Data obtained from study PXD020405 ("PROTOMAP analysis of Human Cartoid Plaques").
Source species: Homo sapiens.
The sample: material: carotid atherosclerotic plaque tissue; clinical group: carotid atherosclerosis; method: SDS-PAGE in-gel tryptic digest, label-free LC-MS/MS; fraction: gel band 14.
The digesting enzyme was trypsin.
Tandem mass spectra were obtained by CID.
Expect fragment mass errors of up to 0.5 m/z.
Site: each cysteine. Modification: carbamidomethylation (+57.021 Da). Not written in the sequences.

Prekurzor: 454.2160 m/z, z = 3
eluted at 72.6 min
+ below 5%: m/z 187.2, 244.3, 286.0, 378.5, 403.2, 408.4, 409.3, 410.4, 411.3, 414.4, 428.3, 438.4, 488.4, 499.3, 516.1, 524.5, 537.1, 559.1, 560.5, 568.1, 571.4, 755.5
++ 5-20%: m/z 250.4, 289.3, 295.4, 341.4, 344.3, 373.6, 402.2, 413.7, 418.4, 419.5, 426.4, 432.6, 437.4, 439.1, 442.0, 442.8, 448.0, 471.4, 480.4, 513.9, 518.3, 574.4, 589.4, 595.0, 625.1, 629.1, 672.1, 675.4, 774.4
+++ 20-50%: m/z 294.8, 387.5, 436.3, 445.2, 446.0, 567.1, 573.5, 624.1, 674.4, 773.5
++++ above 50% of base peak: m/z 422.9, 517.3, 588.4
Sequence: ATDAEADVAS[+27.9949]LNR
Confidence: 90%
Modified residues: formylation on S10; Elemental formula: C54H89N17O24; Calculated mass: 1359.6266 Da; Mass error: -0.3 ppm; Intensity explained: 50%; Bonds covered: 7 of 12; Observed mass: 1359.626 Da
Fragment assignments:
289.3	y2
294.8	y5^2
344.3	y6^2
387.5	b8^2
413.7	b9-H2O^2
422.9	b9^2
480.4	b10^2
488.4	b5
517.3	y4
518.3	y4 isotope
588.4	y5
589.4	y5 isotope
595.0	y11^2
674.4	b7
675.4	b7 isotope
773.5	b8
774.4	b8 isotope